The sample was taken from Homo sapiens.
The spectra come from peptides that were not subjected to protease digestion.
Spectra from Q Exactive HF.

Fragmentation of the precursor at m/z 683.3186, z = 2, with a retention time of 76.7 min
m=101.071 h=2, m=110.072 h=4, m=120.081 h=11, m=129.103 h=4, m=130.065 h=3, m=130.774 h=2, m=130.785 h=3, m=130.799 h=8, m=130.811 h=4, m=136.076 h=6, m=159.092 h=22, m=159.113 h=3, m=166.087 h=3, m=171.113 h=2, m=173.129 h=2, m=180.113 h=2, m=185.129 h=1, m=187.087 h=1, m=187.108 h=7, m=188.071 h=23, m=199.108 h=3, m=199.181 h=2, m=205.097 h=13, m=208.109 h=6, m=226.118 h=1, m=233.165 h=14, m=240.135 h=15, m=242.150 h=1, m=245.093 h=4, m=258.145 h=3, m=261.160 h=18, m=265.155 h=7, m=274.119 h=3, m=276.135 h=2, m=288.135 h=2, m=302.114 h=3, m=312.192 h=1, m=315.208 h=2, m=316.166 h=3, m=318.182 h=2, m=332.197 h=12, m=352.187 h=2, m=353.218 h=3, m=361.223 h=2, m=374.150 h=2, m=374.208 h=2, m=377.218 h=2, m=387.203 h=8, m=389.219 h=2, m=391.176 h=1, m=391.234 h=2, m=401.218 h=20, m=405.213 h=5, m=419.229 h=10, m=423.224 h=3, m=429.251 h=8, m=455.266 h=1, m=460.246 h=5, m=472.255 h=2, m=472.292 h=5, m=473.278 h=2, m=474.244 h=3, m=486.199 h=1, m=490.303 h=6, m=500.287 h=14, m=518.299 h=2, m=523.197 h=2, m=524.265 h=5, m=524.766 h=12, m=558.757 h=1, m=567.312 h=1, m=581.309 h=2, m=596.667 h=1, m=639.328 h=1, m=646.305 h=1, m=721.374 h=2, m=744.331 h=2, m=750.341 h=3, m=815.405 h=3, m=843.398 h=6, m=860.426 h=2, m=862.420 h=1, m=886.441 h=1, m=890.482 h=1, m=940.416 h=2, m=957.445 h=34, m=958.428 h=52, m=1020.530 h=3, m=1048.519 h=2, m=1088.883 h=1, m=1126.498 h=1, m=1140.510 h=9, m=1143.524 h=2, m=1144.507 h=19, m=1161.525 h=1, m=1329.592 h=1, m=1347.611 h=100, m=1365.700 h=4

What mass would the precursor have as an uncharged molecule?
Taking the proton mass 1.00728 off the m/z and then multiplying by 2 gives 1364.623 Da.

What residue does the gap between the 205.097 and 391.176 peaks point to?
Peak-to-peak difference 186.079; matches tryptophan (W), residue mass 186.079.

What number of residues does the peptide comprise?
10 residues.

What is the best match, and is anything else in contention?
QPYDRTVDWW [good, 90%]

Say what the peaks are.
101.07 a1, 136.08 imm(Y), 159.09 imm(W), 187.09 y1-H2O, 205.10 y1, 208.11 b2-H2O, 226.12 b2, 391.18 y2, 472.26 internal DRTV, 486.20 b4-H2O, 744.33 b6-NH3, 843.40 b7-NH3, 860.43 b7, 862.42 y6, 957.45 b8-H2O, 958.43 b8-NH3, 1140.51 y8, 1143.52 b9-H2O, 1144.51 b9-NH3, 1161.53 b9

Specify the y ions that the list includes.
y1, y2, y6 and y8.

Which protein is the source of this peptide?
Serine/threonine-protein kinase Sgk1 (SGK1, O00141), residues 272 to 281.

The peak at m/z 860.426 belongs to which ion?
The signal at m/z 860.426 corresponds to b7, namely the first 7 residues (QPYDRTV), charge 1+.